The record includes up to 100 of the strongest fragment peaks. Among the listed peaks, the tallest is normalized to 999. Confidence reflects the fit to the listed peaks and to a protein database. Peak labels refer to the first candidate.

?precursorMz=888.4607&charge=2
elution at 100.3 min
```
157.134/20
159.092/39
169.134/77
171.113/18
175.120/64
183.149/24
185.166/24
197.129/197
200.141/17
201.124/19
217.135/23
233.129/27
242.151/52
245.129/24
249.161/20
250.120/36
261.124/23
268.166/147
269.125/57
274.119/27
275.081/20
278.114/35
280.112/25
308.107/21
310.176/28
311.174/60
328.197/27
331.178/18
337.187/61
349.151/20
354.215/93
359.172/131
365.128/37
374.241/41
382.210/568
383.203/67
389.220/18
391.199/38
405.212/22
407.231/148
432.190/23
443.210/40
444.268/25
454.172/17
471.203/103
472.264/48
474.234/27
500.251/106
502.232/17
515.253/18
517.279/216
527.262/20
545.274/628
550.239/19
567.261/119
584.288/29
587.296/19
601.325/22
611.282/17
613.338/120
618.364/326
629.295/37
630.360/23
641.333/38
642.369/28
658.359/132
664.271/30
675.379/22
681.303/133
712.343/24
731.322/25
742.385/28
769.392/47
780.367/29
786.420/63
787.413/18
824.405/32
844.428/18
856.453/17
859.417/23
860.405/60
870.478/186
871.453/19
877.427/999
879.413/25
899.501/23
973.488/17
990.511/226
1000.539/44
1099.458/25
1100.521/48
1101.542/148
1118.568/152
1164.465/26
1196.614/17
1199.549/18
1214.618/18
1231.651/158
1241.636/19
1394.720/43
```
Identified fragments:
| m/z | ion |
|---|---|
| 310.176 | y2+ +YK |
| 407.231 | y3+ +P |
| 567.261 | y4+ +C(+57.02) |
| 681.303 | y5+ +N |
| 780.367 | y6+ +V |
| 877.427 | y7+ +P |
| 990.511 | y8+ +I |
| 1118.568 | y9+ +Q |
| 1231.651 | y10+ +L |
| 1394.720 | y11+ +Y |
| 197.129 | b2+ +(+26.02)-LG |
| 268.166 | b3+ +A |
| 382.210 | b4+ +N |
| 545.274 | b5+ +Y |
| 658.359 | b6+ +L |
| 786.420 | b7+ +Q |
| 899.501 | b8+ +I |
| 389.220 | y3-H2O+ |
| 550.239 | y4-NH3+ |
| 860.405 | y7-NH3+ |
| 973.488 | y8-NH3+ |
| 1101.542 | y9-NH3+ |
| 1214.618 | y10-NH3+ |
| 527.262 | b5-H2O+ |
| 641.333 | b6-NH3+ |
| 769.392 | b7-NH3+ |
| 169.134 | a2+ |
| 354.215 | a4+ |
| 517.279 | a5+ |
| 630.360 | a6+ |
| 233.129 | int. PY-CO |
| 242.151 | int. LQ |
| 250.120 | int. NY-CO |
| 261.124 | int. PY |
| 275.081 | int. NC(+57.02) |
| 278.114 | int. NY |
| 311.174 | int. PVN |
| 349.151 | int. ANY |
| 391.199 | int. NYL |
| 405.212 | int. YLQ |
| 471.203 | int. PVNC(+57.02) |
| 731.322 | int. PVNC(+57.02)PY |
Sequence: (+26.02)-LGANYLQIPVNC(+57.02)PYK (confidence 0.90)
Calculated mass: 1774.9076 Da | Precursor error: -0.4 ppm | Share of listed intensity explained: 68% | Cleavages seen: 12 of 14 | Residues whose order the peaks leave open: L1-G2, Y14-K15

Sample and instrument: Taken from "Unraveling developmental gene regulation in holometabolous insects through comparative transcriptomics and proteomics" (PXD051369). Sample from Bombyx mori. Sample conditions: material: whole animal; time: pupa, day 3 post-pupation; stage: pupa. Digest: trypsin. Precursors were fragmented using HCD; instrument: Orbitrap Exploris 480.